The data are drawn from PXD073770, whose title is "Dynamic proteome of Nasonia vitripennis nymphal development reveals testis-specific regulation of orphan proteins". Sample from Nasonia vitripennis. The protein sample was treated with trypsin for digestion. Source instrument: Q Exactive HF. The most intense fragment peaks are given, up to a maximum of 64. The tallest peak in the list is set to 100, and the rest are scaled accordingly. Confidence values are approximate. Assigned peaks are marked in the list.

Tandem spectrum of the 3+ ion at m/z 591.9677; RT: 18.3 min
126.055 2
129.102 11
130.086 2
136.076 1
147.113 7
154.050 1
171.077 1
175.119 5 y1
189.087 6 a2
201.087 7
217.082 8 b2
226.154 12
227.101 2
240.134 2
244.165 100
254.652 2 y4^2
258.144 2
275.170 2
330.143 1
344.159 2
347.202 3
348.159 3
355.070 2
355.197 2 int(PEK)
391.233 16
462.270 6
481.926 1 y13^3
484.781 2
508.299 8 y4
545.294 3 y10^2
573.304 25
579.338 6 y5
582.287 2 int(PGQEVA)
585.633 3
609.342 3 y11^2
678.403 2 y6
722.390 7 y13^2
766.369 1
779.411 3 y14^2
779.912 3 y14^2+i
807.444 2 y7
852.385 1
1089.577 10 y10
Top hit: SENPEKPGQEVAPVHR, 0.99
Elemental formula: C75H120N24O26; Theoretical neutral mass: 1772.8806 Da; Precursor error: +0.4 ppm